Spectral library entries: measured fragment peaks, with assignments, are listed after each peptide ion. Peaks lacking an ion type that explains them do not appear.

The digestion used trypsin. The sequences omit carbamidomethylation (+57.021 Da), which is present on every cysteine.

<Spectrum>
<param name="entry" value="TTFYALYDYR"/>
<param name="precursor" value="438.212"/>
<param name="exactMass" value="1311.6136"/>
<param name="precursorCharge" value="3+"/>
<mass_to_charge>112.0869 120.0808 136.0757 158.0924 175.1080 175.1196 185.0920 203.1019 207.1134 221.1286 235.1069 249.1230 283.1441 311.1383 321.1557 332.1600 338.1821 350.1713 382.1766 394.1770 412.1871 436.1847 453.2084 495.2203 513.2333 566.2620 616.2733 729.3560 800.3997</mass_to_charge>
<intensity>2 82 100 9 3 20 7 3 9 3 3 3 12 10 9 21 99 3 3 2 2 2 27 2 2 2 25 3 4</intensity>
<assignment>"immonium R-NH3" "immonium F" "immonium Y" "y(1)-NH3+" "a(2)+" "y(1)+" "b(2)-H2O+" "b(2)+" "int YA-CO" "int TF-CO" "int YA" "int TF" "int FY-CO" "int FY" "y(2)-NH3+" "b(3)-H2O+" "y(2)+" "b(3)+" "int FYA" "int TFY-H2O" "int TFY" "y(3)-NH3+" "y(3)+" "b(4)-H2O+" "b(4)+" "b(5)-H2O+" "y(4)+" "y(5)+" "y(6)+"</assignment>
</Spectrum>
Probability correct: 99%

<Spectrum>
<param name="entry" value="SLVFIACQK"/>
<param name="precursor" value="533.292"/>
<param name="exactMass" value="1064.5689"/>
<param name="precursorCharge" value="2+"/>
<mass_to_charge>84.0445 84.0807 86.0965 101.0712 120.0807 129.1022 130.0865 133.0432 147.1127 173.1284 201.1233 219.1493 232.0756 233.1648 247.1447 257.1621 258.1446 261.1592 275.1716 289.0965 300.1921 332.1975 345.1598 360.1337 417.1961 418.1772 431.2677 435.2012 447.2573 492.2292 506.2388 619.3226 766.3906 865.4581</mass_to_charge>
<intensity>9 9 38 5 21 8 5 2 9 100 76 15 5 5 9 2 8 6 5 5 16 5 1 4 2 4 1 17 2 2 31 28 33 13</intensity>
<assignment>"immonium Q-NH3" "immonium K-NH3" "immonium L/I" "immonium Q" "immonium F" "y(1)-H2O+" "y(1)-NH3+" "immonium C(cam)" "y(1)+" "a(2)+" "b(2)+" "int VF-CO" "int AC" "int FI-CO" "int VF" "y(2)-H2O+" "y(2)-NH3+" "int FI" "y(2)+" "int CQ" "b(3)+" "int FIA" "int IAC" "int ACQ" "y(3)-H2O+" "y(3)-NH3+" "int VFIA" "y(3)+" "b(4)+" "int FIAC" "y(4)+" "y(5)+" "y(6)+" "y(7)+"</assignment>
</Spectrum>
Probability correct: 99%

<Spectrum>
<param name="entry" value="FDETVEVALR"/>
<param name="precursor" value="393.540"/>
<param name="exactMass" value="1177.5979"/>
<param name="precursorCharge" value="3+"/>
<mass_to_charge>84.0444 86.0964 102.0550 112.0869 120.0807 143.1181 157.1337 158.0924 171.1126 173.1285 175.1190 183.1134 185.1284 201.1234 213.0868 229.1183 231.0976 235.1079 263.1025 271.1756 288.2028 328.1141 346.1253 359.2394 364.1493 458.3080 475.1817 493.1908 569.3411 574.2460 587.3491</mass_to_charge>
<intensity>46 100 70 5 78 7 13 13 6 31 80 17 5 14 13 6 4 13 34 11 23 16 12 81 3 58 15 11 17 4 37</intensity>
<assignment>"immonium E-H2O" "immonium L/I" "immonium E" "immonium R-NH3" "immonium F" "int VA-CO" "int AL-CO" "y(1)-NH3+" "int VA" "int TV-CO" "y(1)+" "int TV-H2O" "int AL" "int TV" "int ET-H2O" "int VE" "int ET" "a(2)+" "b(2)+" "y(2)-NH3+" "y(2)+" "int DET-H2O" "int DET" "y(3)+" "a(3)+" "y(4)+" "b(4)-H2O+" "b(4)+" "y(5)-H2O+" "b(5)-H2O+" "y(5)+"</assignment>
</Spectrum>
Probability correct: 99%

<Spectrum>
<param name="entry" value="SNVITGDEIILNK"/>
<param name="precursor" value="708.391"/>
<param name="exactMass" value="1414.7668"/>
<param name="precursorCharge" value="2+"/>
<mass_to_charge>102.0546 129.1021 130.0862 147.1123 185.0561 202.0822 215.1392 261.1555 273.1547 301.1501 374.2405 403.1447 415.1821 487.3247 729.4418 901.4887 1002.5484 1115.6229</mass_to_charge>
<intensity>5 12 8 7 3 100 3 10 4 42 12 4 4 5 2 7 19 12</intensity>
<assignment>"immonium E" "y(1)-H2O+" "y(1)-NH3+" "y(1)+" "b(2)-NH3+" "b(2)+" "int IT" "y(2)+" "a(3)+" "b(3)+" "y(3)+" "int TGDE" "int GDEI" "y(4)+" "y(6)+" "y(8)+" "y(9)+" "y(10)+"</assignment>
</Spectrum>
Probability correct: 99%

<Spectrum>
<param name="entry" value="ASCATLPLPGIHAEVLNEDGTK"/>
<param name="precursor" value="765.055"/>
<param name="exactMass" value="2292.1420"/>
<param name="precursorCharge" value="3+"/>
<mass_to_charge>159.0764 183.1492 187.1441 204.0805 211.1442 215.1390 232.0752 244.0927 268.1653 301.0961 305.1816 315.1122 319.1068 333.1231 365.2185 390.1428 405.2227 420.2075 473.1811 476.2597 478.3041 491.1954 586.2659 605.2997 615.3607 663.2935 740.3734 776.3757 875.4507 987.4692 1004.4877 1075.5297 1212.5839 1382.6978 1479.7352</mass_to_charge>
<intensity>28 80 23 34 58 22 33 26 54 100 81 63 46 35 10 22 26 20 44 26 23 13 38 9 20 33 11 29 32 10 38 81 91 12 75</intensity>
<assignment>"b(2)+" "int LP-CO" "int TL-CO" "int CA-CO" "int LP" "int TL" "int CA" "int NE" "int LPG" "b(3)-H2O+" "y(3)+" "int CAT-H2O" "b(3)+" "int CAT" "int PLPG" "b(4)+" "int PGIH" "y(4)+" "b(5)-H2O+" "int PGIHA" "int PLPGI" "b(5)+" "b(6)-H2O+" "int PGIHAE" "int PLPGIH" "y(6)+" "y(14)++" "y(7)+" "y(8)+" "y(9)-NH3+" "y(9)+" "y(10)+" "y(11)+" "y(13)+" "y(14)+"</assignment>
</Spectrum>
Probability correct: 99%